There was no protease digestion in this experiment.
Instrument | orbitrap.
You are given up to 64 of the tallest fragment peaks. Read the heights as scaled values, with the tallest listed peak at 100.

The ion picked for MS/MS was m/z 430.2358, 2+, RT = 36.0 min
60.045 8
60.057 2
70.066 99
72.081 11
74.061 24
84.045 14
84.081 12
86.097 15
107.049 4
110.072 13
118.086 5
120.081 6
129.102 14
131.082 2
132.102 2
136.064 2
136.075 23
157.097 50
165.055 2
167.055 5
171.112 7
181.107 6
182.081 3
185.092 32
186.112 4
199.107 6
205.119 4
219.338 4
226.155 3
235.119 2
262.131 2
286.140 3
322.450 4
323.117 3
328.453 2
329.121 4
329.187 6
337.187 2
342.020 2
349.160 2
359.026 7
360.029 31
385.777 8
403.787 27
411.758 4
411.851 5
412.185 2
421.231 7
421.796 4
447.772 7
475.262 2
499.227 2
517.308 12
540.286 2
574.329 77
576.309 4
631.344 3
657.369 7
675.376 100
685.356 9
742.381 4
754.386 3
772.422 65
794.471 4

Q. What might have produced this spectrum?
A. SPTGGRVSV
P(correct): 0.99

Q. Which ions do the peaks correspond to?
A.
118.086: y1
205.119: y2
517.308: y5
574.329: y6
675.376: y7
772.422: y8
185.092: b2
286.140: b3
742.381: b8
657.369: y7-H2O
329.187: y7-H2O++
60.045: a1
157.097: a2
421.231: p-H2O++
171.112: internal PT-CO
199.107: internal PT
70.066: P immonium
72.081: V immonium
74.061: T immonium

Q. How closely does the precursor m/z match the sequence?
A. Error in ppm: +1.3 (calculated m/z 430.2352).

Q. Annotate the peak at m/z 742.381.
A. The peak at m/z 742.381 comes from b8, that is, the first 8 residues (SPTGGRVS), charge 1+.

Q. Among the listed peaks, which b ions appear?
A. b2, b3 and b8.

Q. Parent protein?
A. Protein transport protein Sec24B (SEC24B, O95487), residues 802 to 810.